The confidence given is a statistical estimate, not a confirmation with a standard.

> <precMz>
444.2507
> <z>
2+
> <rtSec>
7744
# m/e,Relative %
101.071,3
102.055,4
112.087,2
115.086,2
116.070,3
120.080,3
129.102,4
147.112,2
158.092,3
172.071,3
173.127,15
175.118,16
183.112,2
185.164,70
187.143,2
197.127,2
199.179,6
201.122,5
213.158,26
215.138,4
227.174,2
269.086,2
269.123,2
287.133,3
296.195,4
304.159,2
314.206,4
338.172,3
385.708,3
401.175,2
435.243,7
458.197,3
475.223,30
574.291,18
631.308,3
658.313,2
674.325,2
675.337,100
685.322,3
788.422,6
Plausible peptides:
1. VITVGNER, probability 99%
Chemical formula: C37H66N12O13; Monoisotopic mass: 886.4872 Da; Mass error: -0.4 ppm; Intensity explained: 90%; Cleavages seen: 6 of 7; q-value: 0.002; Cleavage: one end was not made by the enzyme
Identified fragments: 102.055 (immonium E); 112.087 (immonium R-NH3); 158.092 (y1-NH3); 172.071 (GN internal); 173.127 (TV-CO internal); 175.118 (y1); 183.112 (TV-H2O internal); 185.164 (a2); 187.143 (IT-CO internal); 197.127 (IT-H2O internal); 201.122 (TV internal); 213.158 (b2); 215.138 (IT internal); 287.133 (y2-NH3); 296.195 (b3-H2O); 304.159 (y2); 314.206 (b3); 338.172 (y6 2+); 385.708 (y7-H2O 2+); 401.175 (y3-NH3); 435.243 (precursor-H2O 2+); 458.197 (y4-NH3); 475.223 (y4); 574.291 (y5); 658.313 (y6-NH3); 675.337 (y6); 788.422 (y7)

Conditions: Sample from Brugia malayi. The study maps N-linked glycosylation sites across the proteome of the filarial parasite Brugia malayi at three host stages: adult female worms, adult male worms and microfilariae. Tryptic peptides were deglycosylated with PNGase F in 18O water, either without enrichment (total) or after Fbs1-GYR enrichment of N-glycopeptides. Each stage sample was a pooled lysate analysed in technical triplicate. Conditions of this sample: material: whole worms; time: adult male; treatment: PNGase F deglycosylation in 18O water; extract: total tryptic peptides (no enrichment). The enzyme used for digestion was trypsin. MS/MS acquired on Q Exactive.